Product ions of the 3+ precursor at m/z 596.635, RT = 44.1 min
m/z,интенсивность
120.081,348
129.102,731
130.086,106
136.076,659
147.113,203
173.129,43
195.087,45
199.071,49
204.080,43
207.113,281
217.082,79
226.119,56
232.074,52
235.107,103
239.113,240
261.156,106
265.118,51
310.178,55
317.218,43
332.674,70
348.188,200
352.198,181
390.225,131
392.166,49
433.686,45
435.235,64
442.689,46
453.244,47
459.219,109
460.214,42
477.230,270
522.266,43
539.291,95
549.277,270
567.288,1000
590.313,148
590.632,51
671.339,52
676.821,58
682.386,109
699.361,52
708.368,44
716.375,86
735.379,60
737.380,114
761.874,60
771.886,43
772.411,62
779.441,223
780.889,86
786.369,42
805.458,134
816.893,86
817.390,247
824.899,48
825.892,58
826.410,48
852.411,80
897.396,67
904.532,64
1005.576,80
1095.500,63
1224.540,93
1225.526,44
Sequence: DEKSDAHTVFQNVGLK [fairly confident]
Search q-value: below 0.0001; From protein: Alpha-2-macroglobulin (LOC127362165, A0A8P4G730); Protein's organism: Dicentrarchus labrax; Measured neutral mass: 1786.883 Da
Ions assigned:
y1	147.113
y3	317.218
y7	805.458
y8	904.532
y9	1005.576
y13 2+	708.368
y14 2+	772.411
b7 2+	392.166
b8 2+	442.689
y1-H2O	129.102
y1-NH3	130.086
y13-H2O 2+	699.361
b8-H2O 2+	433.686
a2	217.082
precursor-H2O 3+	590.632
immonium F	120.081

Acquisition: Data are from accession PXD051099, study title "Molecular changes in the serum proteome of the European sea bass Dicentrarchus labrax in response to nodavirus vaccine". The sample is from Dicentrarchus labrax. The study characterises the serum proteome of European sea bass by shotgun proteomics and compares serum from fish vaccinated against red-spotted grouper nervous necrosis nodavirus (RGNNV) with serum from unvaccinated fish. The sample: material: blood serum. Digestion: trypsin. The mass spectrometer used for acquisition was Orbitrap Exploris 480.